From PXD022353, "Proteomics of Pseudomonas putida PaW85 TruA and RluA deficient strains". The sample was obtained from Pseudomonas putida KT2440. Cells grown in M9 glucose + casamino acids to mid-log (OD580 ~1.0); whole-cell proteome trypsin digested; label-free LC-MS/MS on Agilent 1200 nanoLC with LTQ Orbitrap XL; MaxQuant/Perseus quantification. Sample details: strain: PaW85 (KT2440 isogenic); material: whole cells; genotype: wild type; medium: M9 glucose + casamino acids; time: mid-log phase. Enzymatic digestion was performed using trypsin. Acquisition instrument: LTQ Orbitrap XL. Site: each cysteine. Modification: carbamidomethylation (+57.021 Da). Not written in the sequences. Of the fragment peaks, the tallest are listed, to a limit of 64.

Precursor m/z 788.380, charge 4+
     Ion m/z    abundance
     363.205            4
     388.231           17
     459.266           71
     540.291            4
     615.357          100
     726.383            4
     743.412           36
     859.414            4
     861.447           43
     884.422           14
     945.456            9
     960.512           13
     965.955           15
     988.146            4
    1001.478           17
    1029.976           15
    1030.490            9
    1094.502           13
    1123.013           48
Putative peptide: IGDLSNHPYREWIGEYAGEGYQGVAAAAR (90%)
PTMs: none
Elemental formula: C140H204N40O44
Calculated mass: 3149.4955 Da
Share of listed intensity explained: 80%
Bond coverage: 10 of 28
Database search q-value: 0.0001
Protein: Aminopyrimidine aminohydrolase (PP_3186, Q88I16)
Protein positions: 149-177
Species: Pseudomonas putida
Observed mass: 3149.491 Da
Residues whose order the peaks leave open: I1-E15, G23-V24, A26-R29
Assigned peaks: 388.231 [y4], 459.266 [y5 +A], 615.357 [y7 +GV], 743.412 [y8 +Q], 884.422 [b15^2], 965.955 [b16^2 +Y], 1001.478 [b17^2 +A], 1029.976 [b18^2 +G], 1094.502 [b19^2 +E], 1123.013 [b20^2 +G], 726.383 [y8-17]